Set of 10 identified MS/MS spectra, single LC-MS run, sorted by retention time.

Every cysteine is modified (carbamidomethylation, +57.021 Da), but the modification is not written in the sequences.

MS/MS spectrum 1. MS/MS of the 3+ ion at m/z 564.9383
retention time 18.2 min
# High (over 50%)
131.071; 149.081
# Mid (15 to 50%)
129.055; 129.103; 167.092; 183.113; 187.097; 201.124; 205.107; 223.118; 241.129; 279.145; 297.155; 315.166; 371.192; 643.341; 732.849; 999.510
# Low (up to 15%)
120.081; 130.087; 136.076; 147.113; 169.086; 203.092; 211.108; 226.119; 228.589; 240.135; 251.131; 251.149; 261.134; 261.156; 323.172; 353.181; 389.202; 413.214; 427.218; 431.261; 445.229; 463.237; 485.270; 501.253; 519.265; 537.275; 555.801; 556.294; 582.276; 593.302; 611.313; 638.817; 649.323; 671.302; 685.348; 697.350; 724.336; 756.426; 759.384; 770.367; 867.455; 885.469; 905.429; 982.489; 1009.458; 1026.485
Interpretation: EVGMLHQQVEEHEK (prob. 0.90)
Modifications: none | Molecular formula: C71H113N21O25S | Error: -0.4 ppm | Species: Homo sapiens | Order not shown by the fragments: E1-V2, G3-M4, H12-E13
Ion assignments:
y1-H2O 129.103
a2 201.124
y12++ 732.849
y9++ 582.276
y1 147.113
y10++ 638.817
b2-H2O 211.108
y8 1026.485
y5 671.302
y1-NH3 130.087
y8-NH3 1009.458
y6 770.367
y3 413.214
b8-H2O 905.429
y12-NH3++ 724.336
Further peaks fit a co-eluting peptide: KNELPDGLNK, charge 2, m/z 564.31; its peaks: y2 261.156, y4 431.261, b4 485.270, y6 643.341, b6 697.350, y7 756.426, b8 867.455, y8 885.469, y9 999.510

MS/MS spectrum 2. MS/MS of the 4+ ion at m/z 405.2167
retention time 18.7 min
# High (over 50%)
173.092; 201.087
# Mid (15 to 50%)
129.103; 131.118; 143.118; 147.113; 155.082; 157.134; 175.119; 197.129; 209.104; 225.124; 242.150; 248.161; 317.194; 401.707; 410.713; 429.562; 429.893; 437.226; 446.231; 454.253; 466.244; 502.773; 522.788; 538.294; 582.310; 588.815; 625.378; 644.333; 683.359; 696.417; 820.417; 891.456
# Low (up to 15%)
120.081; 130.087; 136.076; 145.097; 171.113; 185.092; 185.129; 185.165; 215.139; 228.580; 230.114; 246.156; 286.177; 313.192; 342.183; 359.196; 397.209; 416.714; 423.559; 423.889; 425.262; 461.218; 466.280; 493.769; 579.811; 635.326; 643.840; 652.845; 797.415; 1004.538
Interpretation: AELQTALAHTQHAAR (prob. 0.99)
Modifications: none | Molecular formula: C68H112N24O22 | Error: -0.4 ppm | Species: Homo sapiens | Order not shown by the fragments: A1-E2
Ion assignments:
a2 173.092
b2 201.087
y6 683.359
y11++ 588.815
y9++ 502.773
y7++ 410.713
y8++ 446.231
y7 820.417
y1 175.119
y8 891.456
y12-NH3++ 644.333
int. AL-CO 157.134
y10++ 538.294
y4 454.253
y5 582.310
y7-H2O++ 401.707
int. LQ 242.150
y4-NH3 437.226
y3 317.194
int. AH 209.104
int. AL 185.129
y11-H2O++ 579.811
a3 286.177
y6++ 342.183
int. QT 230.114
y12++ 652.845
y2 246.156
y12-H2O++ 643.840
y9 1004.538
y10+++ 359.196
y9-H2O++ 493.769

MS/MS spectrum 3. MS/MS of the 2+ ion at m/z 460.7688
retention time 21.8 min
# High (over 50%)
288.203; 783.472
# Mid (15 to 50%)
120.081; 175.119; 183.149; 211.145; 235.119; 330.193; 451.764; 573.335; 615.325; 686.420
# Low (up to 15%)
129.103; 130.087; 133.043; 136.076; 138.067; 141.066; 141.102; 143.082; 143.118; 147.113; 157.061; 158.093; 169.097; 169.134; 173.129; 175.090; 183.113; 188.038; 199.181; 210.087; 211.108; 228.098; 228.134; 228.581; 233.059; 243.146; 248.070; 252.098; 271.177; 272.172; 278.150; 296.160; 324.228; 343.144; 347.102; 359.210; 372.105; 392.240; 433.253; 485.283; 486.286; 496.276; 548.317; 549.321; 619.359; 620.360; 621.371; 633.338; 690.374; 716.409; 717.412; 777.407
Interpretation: HPLLGDLR (prob. 0.99)
Modifications: none | Molecular formula: C41H69N13O11 | Error: -1.0 ppm | Species: Homo sapiens | Order not shown by the fragments: L4-D6
Ion assignments:
y2 288.203
y7 783.472
b6-H2O 615.325
b2 235.119
y5 573.335
prec-H2O++ 451.764
y6 686.420
y1 175.119
int. PL-CO 183.149
b3-H2O 330.193
int. PL 211.145
y7++ 392.240
b6 633.338
int. PLLGD 496.276
y1-NH3 158.093
y2-NH3 271.177
int. PLL 324.228

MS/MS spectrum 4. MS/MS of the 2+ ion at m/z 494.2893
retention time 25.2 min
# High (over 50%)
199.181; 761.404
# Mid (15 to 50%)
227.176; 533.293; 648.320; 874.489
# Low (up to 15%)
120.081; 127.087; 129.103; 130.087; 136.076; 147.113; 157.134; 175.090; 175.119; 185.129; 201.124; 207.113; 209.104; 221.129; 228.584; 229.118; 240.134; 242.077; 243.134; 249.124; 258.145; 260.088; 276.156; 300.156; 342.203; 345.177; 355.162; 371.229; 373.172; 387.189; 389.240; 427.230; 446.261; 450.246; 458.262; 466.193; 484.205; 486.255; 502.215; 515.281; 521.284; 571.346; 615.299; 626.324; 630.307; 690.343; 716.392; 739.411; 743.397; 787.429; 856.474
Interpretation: ILLDSGLEK (prob. 0.99)
Modifications: none | Molecular formula: C44H78N10O15 | Error: -0.8 ppm | Species: Homo sapiens | Order not shown by the fragments: none
Ion assignments:
y7 761.404
a2 199.181
y8 874.489
y6 648.320
y5 533.293
b2 227.176
y2 276.156
y2-H2O 258.145
int. LDSG 373.172
y1-H2O 129.103
y4 446.261
y1 147.113
y7-H2O 743.397
y3 389.240
int. DSG 260.088
y1-NH3 130.087
int. SGLE 387.189
int. LD-CO 201.124
int. LD 229.118
y6-H2O 630.307
y8-H2O 856.474
int. DSG-H2O 242.077
int. LE 243.134
int. LLD 342.203
y5-H2O 515.281
y3-H2O 371.229
int. GLE 300.156

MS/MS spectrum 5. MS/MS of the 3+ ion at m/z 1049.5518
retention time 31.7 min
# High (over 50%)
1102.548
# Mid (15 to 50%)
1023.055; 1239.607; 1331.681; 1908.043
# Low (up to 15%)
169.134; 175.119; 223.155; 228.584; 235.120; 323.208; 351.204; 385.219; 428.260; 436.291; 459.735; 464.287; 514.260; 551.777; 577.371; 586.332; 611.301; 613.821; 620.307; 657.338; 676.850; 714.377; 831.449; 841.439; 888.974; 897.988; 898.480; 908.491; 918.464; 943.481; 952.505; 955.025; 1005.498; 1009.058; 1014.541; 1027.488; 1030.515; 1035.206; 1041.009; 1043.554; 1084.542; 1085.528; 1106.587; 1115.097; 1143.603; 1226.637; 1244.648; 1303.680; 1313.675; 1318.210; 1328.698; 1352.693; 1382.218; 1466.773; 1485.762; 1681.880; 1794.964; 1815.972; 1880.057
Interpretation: RLDESLTQSLTSPGPVLLHPSPSTTQAASR (prob. 0.99)
Modifications: none | Molecular formula: C134H224N40O47 | Error: -1.0 ppm | Species: Homo sapiens | Order not shown by the fragments: R1-D3, S5-L6, T7-Q8, P13-G14, P15-V16, P22-S29
Ion assignments:
y11 1102.548
b12 1331.681
b19++ 1023.055
y12 1239.607
b18 1908.043
y12++ 620.307
y18++ 908.491
y10 1005.498
y9 918.464
y13 1352.693
b11 1244.648
b14 1485.762
b8 943.481
b12-H2O 1313.675
b10 1143.603
y12-H2O++ 611.301
int. PGPVL 464.287
prec-H2O+++ 1043.554
int. PGPV 351.204
b17 1794.964
b17++ 897.988
y1 175.119
a18 1880.057
b21++ 1115.097
b16++ 841.439
b3 385.219
y11++ 551.777
b9 1030.515
y9++ 459.735
b6 714.377
y18 1815.972
b16 1681.880
b17-H2O++ 888.974
int. PGPVLL 577.371
b4 514.260
y11-NH3 1085.528
a12 1303.680
b11-H2O 1226.637
b12-H2O++ 657.338
y16++ 831.449
y13++ 676.850
y11-H2O 1084.542
b19-NH3++ 1014.541
b11-H2O++ 613.821
int. HP 235.120
b21-NH3++ 1106.587

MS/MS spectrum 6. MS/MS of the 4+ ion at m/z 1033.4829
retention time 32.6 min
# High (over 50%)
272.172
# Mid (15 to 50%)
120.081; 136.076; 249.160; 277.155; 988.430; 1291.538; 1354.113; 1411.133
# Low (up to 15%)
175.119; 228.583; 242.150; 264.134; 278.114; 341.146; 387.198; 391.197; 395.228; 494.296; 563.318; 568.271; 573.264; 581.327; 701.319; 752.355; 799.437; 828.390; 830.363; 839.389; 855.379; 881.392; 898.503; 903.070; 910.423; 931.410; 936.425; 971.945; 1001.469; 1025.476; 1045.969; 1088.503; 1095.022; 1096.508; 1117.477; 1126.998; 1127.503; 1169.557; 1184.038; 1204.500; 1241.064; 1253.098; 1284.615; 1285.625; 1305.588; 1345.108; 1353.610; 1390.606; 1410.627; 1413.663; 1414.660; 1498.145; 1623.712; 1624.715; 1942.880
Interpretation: LQAGKECVDSPVEGGQSEAPPSLVSFAVSSEGTEQGEDPR (prob. 0.99)
Modifications: only the fixed ones | Molecular formula: C172H272N48O68S | Error: +0.1 ppm | Species: Homo sapiens | Order not shown by the fragments: L1-Q2, A3-D9, P11-V12, G14-Q16, S17-E18, P20-A27, G36-E37
Ion assignments:
y2 272.172
y9 988.430
imm(F) 120.081
y12 1291.538
b19++ 971.945
b19 1942.880
y11 1204.500
b10 1088.503
int. PPSLV 494.296
y10 1117.477
y5 573.264
y21++ 1095.022
y6 701.319
b2 242.150
y8 931.410
b9 1001.469
y13 1390.606
y1 175.119
b25-H2O++ 1253.098
y7 830.363
b13 13C 1414.660
b12 13C 1285.625
b12 1284.615
y3 387.198
b13 1413.663
int. PVEGGQ 568.271
int. PPSL 395.228
b18++ 936.425
b16++ 828.390
int. PPSLVS 581.327
Further peaks fit a co-eluting peptide: LYNPENIYLSEHGGGAGNNWASGFSQGEK, charge 3, m/z 1032.81; its peaks: b2 277.155, b3 391.197, y7 752.355, y8 839.389, y9 910.423, y10 1096.508, y17 1623.712

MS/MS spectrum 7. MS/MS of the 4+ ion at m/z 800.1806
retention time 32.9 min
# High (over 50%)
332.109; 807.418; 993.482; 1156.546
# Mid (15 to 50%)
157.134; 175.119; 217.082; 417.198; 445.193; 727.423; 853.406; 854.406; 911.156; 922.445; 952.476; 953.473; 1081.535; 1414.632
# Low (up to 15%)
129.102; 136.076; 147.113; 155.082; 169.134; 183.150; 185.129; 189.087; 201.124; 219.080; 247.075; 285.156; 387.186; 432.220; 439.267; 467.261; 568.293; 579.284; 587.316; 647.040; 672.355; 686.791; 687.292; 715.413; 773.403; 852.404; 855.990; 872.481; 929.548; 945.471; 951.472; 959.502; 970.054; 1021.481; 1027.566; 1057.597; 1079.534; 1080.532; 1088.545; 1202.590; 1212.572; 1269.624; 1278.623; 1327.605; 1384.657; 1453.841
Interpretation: AGAGPLPSSESKYEIASVPVSLQTLKPVTDR (prob. 0.90)
Modifications: none | Molecular formula: C141H233N37O47 | Error: -1.5 ppm | Species: Homo sapiens | Order not shown by the fragments: A1-L6, P7-I15, A16-V18, P19-L22, T24-L25, P27-D30
Ion assignments:
y13++ 727.423
y25+++ 911.156
y1 175.119
y5 587.316
y13 1453.841
imm(Y) 136.076
y16++ 855.990
b6 467.261
y8 929.548
a6 439.267
y9 1057.597
y5-H2O++ 285.156
y6 715.413
Further peaks fit a co-eluting peptide: SEDIYADPAAYVMR, charge 2, m/z 800.87; its peaks: b2 217.082, b3 332.109, b4 445.193, y4 568.293, y7 807.418, y8 922.445, y9 993.482, y10 1156.546, y11 1269.624, y12 1384.657

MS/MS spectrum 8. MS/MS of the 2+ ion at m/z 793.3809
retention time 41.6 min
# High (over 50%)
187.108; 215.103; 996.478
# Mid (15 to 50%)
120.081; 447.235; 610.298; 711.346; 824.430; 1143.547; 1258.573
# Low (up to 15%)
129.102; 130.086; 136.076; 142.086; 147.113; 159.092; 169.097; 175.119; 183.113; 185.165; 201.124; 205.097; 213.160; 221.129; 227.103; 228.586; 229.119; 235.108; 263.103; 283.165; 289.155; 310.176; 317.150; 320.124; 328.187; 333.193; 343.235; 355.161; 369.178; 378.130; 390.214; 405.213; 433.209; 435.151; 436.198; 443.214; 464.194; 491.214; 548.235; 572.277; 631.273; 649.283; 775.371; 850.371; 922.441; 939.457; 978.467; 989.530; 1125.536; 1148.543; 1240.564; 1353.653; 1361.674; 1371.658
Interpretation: DVLDFGDLTYGGWK (prob. 0.99)
Modifications: none | Molecular formula: C74H104N16O23 | Error: +0.8 ppm | Species: Homo sapiens | Order not shown by the fragments: D1-V2
Ion assignments:
a2 187.108
b2 215.103
y9 996.478
y11 1258.573
y10 1143.547
imm(F) 120.081
y6 711.346
y4 447.235
y5 610.298
y7 824.430
y12 1371.658
y8 939.457
b4 443.214
int. LD 229.119
y1-H2O 129.102
b3 328.187
y1 147.113
y3 390.214
int. LD-CO 201.124
int. DFG 320.124
y2 333.193
int. DF-CO 235.108
imm(W) 159.092
int. DFGD 435.151
int. DF 263.103
y1-NH3 130.086
y11-H2O 1240.564
imm(Y) 136.076
y9-H2O 978.467
int. VL-CO 185.165
y10-H2O 1125.536
y12-H2O 1353.653
int. FG 205.097
int. LDFG 433.209
b3-H2O 310.176
y10++ 572.277
int. VL 213.160
int. YGGW 464.194

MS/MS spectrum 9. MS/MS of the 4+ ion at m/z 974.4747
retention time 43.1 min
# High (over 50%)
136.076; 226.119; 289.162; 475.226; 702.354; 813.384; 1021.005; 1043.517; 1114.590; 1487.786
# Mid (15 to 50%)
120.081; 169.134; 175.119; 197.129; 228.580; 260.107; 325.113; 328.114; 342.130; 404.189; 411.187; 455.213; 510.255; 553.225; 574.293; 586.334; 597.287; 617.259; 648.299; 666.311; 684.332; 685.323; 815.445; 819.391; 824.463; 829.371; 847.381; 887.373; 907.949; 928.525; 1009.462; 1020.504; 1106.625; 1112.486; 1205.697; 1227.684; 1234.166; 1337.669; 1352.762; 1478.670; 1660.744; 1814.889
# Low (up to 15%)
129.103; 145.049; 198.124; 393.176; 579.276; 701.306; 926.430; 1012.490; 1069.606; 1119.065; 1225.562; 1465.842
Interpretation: MQIDEPVPPSEVSSYPVPQPDDPYIADLLQVADNR (prob. 0.90)
Modifications: none | Molecular formula: C172H264N42O59S | Error: +0.7 ppm | Species: Homo sapiens | Order not shown by the fragments: M1-Q2, I3-E5, P6-V7, P8-V17, P18-Q19, P20-D22, P23-I25, A26-D27
Ion assignments:
imm(Y) 136.076
b7 813.384
y6 702.354
int. PQ 226.119
y13 1487.786
y18++ 13C 1021.005
y2 289.162
y10 1114.590
y4 475.226
y5 574.293
int. PQPDD 553.225
y7 815.445
y18++ 1020.504
y16 1814.889
b2 260.107
int. PV-CO 169.134
b5 617.259
int. PPSEV 510.255
y16++ 907.949
y8 928.525
int. DEP 342.130
y3 404.189
int. PPSE 411.187
int. PPSEVS 597.287
y1 175.119
y6-NH3 685.323
int. PDD 328.114
int. IDEP 455.213
b14-H2O 1478.670
int. PV 197.129
int. PQ-CO 198.124

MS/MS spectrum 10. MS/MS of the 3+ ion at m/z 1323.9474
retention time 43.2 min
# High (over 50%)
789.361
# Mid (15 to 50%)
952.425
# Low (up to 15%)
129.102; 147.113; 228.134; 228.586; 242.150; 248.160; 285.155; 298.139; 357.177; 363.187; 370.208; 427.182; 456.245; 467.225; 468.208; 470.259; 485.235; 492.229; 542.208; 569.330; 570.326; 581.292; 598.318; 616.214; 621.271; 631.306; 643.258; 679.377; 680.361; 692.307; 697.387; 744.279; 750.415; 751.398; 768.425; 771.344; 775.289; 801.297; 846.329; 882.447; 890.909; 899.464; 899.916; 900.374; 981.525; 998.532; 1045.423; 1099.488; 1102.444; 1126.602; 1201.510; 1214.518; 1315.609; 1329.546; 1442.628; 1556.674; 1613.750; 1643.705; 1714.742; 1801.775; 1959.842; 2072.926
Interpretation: QLQDLVAMVQDDDAAQGVISASASNLDDFYPAEEDTK (prob. 0.99)
Modifications: none | Molecular formula: C168H261N43O66S | Error: +2.4 ppm | Species: Homo sapiens | Order not shown by the fragments: Q1-L2, Q10-A15, Q16-V18, S20-A21
Ion assignments:
y7 789.361
y8 952.425
y14 1643.705
b6 697.387
y11 1329.546
b8 899.464
y4 492.229
b7 768.425
b9 998.532
b6-NH3 680.361
y10 1214.518
y9 1099.488
y2 248.160
b5-NH3 581.292
b4-NH3 468.208
b5 598.318
int. PAEED 542.208
y16 1801.775
b7-NH3 751.398
y5 621.271
y12 1442.628
y7-H2O 771.344
y3 363.187
y18 1959.842
y13 1556.674
y15 1714.742
b3 370.208
y6 692.307
b4 485.235
int. LQD 357.177
a5 570.326
b6-H2O 679.377
y19 2072.926
b2 242.150
y1 147.113
b4-H2O 467.225
int. QDLV 456.245
int. PAE 298.139
int. PAEE 427.182
int. PAEEDT 643.258
y1-H2O 129.102
int. LQDL 470.259
int. VQ 228.134
b15 1613.750
b7-H2O 750.415
int. QGV 285.155

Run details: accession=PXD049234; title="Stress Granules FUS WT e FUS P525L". The sample was sourced from Homo sapiens. Arsenite-induced stress granules enriched by mild lysis and differential centrifugation, immunoprecipitated via GFP-G3BP1 on magnetic beads; on-bead reduction, alkylation, digestion, desalting; LC-MS/MS on Orbitrap Exploris 480, positive ESI. Sample details: material: stress granule immunoprecipitate; genotype: FUS wild type; treatment: anti-GFP pull-down (GFP-G3BP1); stress: sodium arsenite 0.5 mM. The protein sample was treated with trypsin for digestion. Peptides were fragmented with HCD and the spectra were recorded on Orbitrap Exploris 480.